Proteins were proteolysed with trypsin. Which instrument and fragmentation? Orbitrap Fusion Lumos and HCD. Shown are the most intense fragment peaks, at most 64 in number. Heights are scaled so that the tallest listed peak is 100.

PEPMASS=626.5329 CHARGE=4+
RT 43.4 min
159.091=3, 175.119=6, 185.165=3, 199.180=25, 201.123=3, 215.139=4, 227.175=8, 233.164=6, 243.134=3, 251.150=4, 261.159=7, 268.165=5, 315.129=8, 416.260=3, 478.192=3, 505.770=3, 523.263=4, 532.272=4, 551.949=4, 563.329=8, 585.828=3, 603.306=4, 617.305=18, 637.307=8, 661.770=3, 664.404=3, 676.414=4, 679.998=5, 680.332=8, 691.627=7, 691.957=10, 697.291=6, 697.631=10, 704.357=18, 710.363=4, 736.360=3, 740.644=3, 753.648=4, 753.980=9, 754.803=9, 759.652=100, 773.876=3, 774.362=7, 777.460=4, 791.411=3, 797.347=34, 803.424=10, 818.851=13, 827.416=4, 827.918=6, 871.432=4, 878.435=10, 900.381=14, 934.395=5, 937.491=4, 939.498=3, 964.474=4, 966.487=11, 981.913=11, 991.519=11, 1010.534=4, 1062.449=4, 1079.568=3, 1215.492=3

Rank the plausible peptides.
LLGEQYYKDAMEQC[Carbamidomethyl]HNYNAR
Estimated confidence: very high, 99%
Lower-ranked matches: none in contention

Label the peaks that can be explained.
175.119 (y1); 523.263 (y4); 637.307 (y5); 774.362 (y6); 934.395 (y7); 1062.449 (y8); 661.770 (y10(2+)); 697.291 (y11(2+)); 754.803 (y12(2+)); 818.851 (y13(2+)); 900.381 (y14(2+)); 981.913 (y15(2+)); 697.631 (y16(3+)); 740.644 (y17(3+)); 759.652 (y18(3+)); 797.347 (y19(3+)); 227.175 (b2); 704.357 (b6); 199.180 (a2); 315.129 (int(GEQ)); 478.192 (int(GEQY))

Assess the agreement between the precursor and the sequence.
The expected m/z is 626.5337, making the error -1.3 ppm.